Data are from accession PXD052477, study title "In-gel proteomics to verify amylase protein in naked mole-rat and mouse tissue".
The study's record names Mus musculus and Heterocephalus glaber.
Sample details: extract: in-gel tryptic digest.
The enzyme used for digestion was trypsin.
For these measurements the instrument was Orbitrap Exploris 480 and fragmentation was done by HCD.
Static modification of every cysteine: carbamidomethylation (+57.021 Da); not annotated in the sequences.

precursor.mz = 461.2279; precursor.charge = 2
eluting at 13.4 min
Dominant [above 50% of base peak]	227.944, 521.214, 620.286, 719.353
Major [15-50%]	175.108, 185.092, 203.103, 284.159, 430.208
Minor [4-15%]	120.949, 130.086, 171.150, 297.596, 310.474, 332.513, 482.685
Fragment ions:
521.214 → y4+
620.286 → y5+
719.353 → y6+
203.103 → b2+
185.092 → b2-H2O+
284.159 → b3-H2O+
175.108 → a2+
Top candidate: TTVVCGER 90%
Calculated mass: 920.4386 Da
Precursor error: +2.9 ppm
Bonds covered: 3 of 7
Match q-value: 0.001
Protein: Ankyrin-2 isoform X1 (Ank2, A0AAX6S151)
Protein's organism: Heterocephalus glaber
Precursor neutral mass: 920.441 Da